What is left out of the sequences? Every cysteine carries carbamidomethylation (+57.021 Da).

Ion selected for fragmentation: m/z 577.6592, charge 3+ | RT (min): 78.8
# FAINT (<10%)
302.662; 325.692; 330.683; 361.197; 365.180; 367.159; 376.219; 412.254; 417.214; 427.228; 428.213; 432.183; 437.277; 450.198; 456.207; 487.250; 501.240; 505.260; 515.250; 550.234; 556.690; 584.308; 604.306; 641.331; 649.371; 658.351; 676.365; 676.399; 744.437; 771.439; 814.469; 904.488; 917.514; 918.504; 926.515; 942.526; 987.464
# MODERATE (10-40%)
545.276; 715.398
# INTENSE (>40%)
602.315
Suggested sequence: ILGQYTLQVLPEGTAK
Certainty: 99%
Other candidates: none
Modifications: none
Molecular formula: C79H131N19O24
Theoretical neutral mass: 1729.9614 Da
Mass error: -3.3 ppm
Matched intensity: 65%
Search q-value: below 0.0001
Taxon: Schizosaccharomyces pombe
Order taken from the database: I1-Q4, Y5-T6, G13-K16
Fragment ions: 376.219 y4, 505.260 y5, 602.315 y6, 715.398 y7, 814.469 y8, 942.526 y9, 412.254 b4, 676.365 b6, 917.514 b8, 487.250 y5-H2O, 584.308 y6-H2O, 658.351 b6-H2O, 771.439 b7-H2O, 450.198 int. GQYT, 456.207 int. PEGTA

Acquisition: Organism of origin: Schizosaccharomyces pombe 927. The sample: material: mitochondria; extract: anti-cMyc immunoprecipitate. Protease for the digest: trypsin. Instrument for these spectra: timsTOF Pro.